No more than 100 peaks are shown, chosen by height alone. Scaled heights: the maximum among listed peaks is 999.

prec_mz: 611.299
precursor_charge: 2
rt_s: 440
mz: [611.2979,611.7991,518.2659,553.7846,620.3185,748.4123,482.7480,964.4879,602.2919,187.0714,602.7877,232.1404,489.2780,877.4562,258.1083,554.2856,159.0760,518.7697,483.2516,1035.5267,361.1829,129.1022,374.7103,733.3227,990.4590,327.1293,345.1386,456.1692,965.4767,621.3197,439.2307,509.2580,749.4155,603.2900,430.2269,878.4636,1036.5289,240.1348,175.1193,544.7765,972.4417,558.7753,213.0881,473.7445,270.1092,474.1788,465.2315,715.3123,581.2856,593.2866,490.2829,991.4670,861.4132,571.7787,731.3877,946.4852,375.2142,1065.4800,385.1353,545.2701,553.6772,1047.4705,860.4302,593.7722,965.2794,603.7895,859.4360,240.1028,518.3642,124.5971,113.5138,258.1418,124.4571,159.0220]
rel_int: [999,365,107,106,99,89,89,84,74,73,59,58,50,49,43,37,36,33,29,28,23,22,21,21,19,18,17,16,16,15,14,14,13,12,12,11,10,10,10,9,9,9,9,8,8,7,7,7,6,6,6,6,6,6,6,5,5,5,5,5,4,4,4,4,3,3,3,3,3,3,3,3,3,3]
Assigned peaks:
mz,ion
159.0760,a2
175.1193,y1
187.0714,b2
232.1404,y2
258.1083,b3
327.1293,b4-H2O
345.1386,b4
361.1829,y3
374.7103,y6^2
375.2142,y6^2 M+1
430.2269,y7-H2O^2
439.2307,y7^2
456.1692,b5-H2O
473.7445,y8-H2O^2
474.1788,b5
482.7480,y8^2
483.2516,y8^2 M+1
489.2780,y4
490.2829,y4 M+1
509.2580,y9-H2O^2
518.2659,y9^2
518.7697,y9^2 M+1
544.7765,y10-H2O^2
545.2701,y10-NH3^2
553.7846,y10^2
554.2856,y10^2 M+1
602.2919,precursor-H2O^2
611.2979,precursor^2
611.7991,precursor^2 M+1
620.3185,y5
621.3197,y5 M+1
715.3123,b7-H2O
731.3877,y6-NH3
733.3227,b7
748.4123,y6
749.4155,y6 M+1
860.4302,y7-NH3
861.4132,b8
877.4562,y7
878.4636,y7 M+1
946.4852,y8-H2O
964.4879,y8
972.4417,b9-H2O
990.4590,b9
991.4670,b9 M+1
1035.5267,y9
1036.5289,y9 M+1
1047.4705,b10
Putative peptide: DAASEKMKEGR, almost certain
Explained intensity: 93%; Bonds covered: 10 of 10; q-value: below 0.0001; Protein match: Late embryogenesis abundant protein (Amuc_0882, B2UQI0); Measured neutral mass: 1220.583 Da

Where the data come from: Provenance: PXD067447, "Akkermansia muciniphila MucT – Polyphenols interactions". The sample material stems from Akkermansia muciniphila ATCC BAA-835. Conditions of this sample: strain: MucT (ATCC BAA-835); material: cells; medium: basal medium; treatment: vehicle control; time: 21 h. Digestion of the proteins employed trypsin. Spectra were recorded on Orbitrap Exploris 480 using HCD fragmentation.